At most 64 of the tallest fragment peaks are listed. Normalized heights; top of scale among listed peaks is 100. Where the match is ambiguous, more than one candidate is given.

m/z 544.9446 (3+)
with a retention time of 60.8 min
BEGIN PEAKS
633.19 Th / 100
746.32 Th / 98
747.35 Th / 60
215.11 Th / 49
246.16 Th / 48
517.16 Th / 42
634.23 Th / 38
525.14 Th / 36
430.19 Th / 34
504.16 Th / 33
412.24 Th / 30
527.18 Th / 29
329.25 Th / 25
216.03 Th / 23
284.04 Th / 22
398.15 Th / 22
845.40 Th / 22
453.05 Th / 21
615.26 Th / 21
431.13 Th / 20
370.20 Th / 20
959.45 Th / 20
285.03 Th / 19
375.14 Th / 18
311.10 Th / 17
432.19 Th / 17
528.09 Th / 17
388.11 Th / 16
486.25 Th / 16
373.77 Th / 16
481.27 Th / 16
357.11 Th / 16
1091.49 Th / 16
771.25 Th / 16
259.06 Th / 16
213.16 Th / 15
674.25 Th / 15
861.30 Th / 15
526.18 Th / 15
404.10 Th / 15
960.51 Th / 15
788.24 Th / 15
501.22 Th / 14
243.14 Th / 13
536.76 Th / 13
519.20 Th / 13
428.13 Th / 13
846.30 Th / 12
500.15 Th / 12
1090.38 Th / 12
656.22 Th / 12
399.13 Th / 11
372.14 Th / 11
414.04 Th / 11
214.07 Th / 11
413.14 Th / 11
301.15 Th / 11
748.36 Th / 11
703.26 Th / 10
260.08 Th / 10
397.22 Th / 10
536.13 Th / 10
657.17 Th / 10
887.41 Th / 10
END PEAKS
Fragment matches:
246.16,y2 +VK
375.14,y3 +E
504.16,y4 +E
633.19,y5 +E
746.32,y6 +L
373.77,y6++
845.40,y7 +V
959.45,y8 +N
215.11,b2 +DV
430.19,b4 +NT
674.25,b6 +LM
788.24,b7 +N
887.41,b8 +V
501.22,b9++ +L
486.25,y4-H2O
615.26,y5-H2O
311.10,b3-H2O
525.14,b5-H2O
656.22,b6-H2O
301.15,a3
634.23,y5 13C
747.35,y6 13C
846.30,y7 13C
960.51,y8 13C
Best hit: DVNTLMNVLEEEVK
Confidence: 99%
Calculated mass: 1631.8076 Da
Mass error: +2.7 ppm
Matched intensity: 53%
Bond coverage: 9 of 13
Protein: Tryptophan synthase beta chain (trpB, P07600)
Position in protein: 384-397
Precursor neutral mass: 1631.812 Da

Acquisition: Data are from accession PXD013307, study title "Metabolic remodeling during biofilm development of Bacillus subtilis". Biological source: Bacillus subtilis subsp. subtilis NCIB 3610 = ATCC 6051 = DSM 10. Recorded for this sample: strain: NCIB 3610; material: pellicle biofilm cells; time: 32 h. The peptides result from digestion with trypsin. These are HCD spectra. Fragments were measured at unit resolution, so match them within 0.5 m/z.